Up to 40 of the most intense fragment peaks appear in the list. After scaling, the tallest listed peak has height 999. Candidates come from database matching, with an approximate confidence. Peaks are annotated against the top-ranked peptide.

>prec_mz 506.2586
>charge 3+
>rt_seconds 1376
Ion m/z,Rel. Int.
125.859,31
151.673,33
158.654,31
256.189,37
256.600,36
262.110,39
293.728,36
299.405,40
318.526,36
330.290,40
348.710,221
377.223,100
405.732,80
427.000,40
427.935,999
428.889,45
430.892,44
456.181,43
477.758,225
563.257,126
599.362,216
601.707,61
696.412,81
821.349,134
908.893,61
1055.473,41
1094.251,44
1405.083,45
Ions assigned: 599.362 (y5+), 696.412 (y6+ +P), 348.710 (y6++), 377.223 (y7++ +G), 405.732 (y8++ +G), 477.758 (y10++ +SG), 563.257 (b5+), 821.349 (b9+)
Putative IDs:
1. RGFSDSGGGPPAKQR, probability 90%
Formula: C63H101N23O21
Calculated monoisotopic mass: 1515.7542 Da
Explained intensity: 40%
Bonds covered: 5 of 14
Protein: Pinin (PNN, Q9H307)
Location: 63-77
Precursor neutral mass: 1515.754 Da
Order not fixed by the main ion series: R1-D5, S6-G7, P11-R15

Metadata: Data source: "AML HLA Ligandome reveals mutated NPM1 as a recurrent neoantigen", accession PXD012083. The sample derives from Homo sapiens. Sample conditions: material: peripheral blood mononuclear cells; clinical group: acute myeloid leukemia; extract: HLA-bound peptides (immunoprecipitation). Digestion protocol: none (no protease). Fragmentation method: CID.